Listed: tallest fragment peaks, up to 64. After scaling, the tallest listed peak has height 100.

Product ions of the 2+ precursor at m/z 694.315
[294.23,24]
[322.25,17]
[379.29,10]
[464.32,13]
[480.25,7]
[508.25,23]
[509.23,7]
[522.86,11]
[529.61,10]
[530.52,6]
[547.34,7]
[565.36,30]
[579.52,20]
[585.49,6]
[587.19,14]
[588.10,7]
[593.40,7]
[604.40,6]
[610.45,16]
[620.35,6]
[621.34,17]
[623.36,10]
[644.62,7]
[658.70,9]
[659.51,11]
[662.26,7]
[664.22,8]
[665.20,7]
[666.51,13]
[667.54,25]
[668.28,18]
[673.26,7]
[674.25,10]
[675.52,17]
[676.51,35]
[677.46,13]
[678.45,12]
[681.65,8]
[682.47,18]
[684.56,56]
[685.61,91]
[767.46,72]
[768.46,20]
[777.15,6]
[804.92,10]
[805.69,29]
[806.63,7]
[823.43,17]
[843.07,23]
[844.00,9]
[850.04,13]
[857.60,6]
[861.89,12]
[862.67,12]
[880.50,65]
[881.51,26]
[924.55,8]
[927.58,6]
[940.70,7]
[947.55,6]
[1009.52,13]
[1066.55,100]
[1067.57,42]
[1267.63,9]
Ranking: {"C(pam)FGELAMTTESK": "75%"}
Measured neutral mass: 1386.615 Da
Assignments:
- 464.32: y4
- 565.36: y5
- 767.46: y7
- 880.50: y8
- 1009.52: y9
- 1066.55: y10
- 322.25: b2
- 379.29: b3
- 508.25: b4
- 621.34: b5
- 823.43: b7
- 924.55: b8
- 547.34: y5-H2O
- 294.23: a2
- 480.25: a4
- 593.40: a5
- 685.61: precursor-H2O++
- 509.23: b4 isotope
- 768.46: y7 isotope
- 881.51: y8 isotope
- 1067.57: y10 isotope

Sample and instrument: The analysed material came from Magallana gigas. Sample details: material: gill mitochondria; extract: phosphoprotein-enriched mitochondrial proteins. The peptides result from digestion with trypsin. Fragment masses are of low resolution, good to about 0.5 m/z.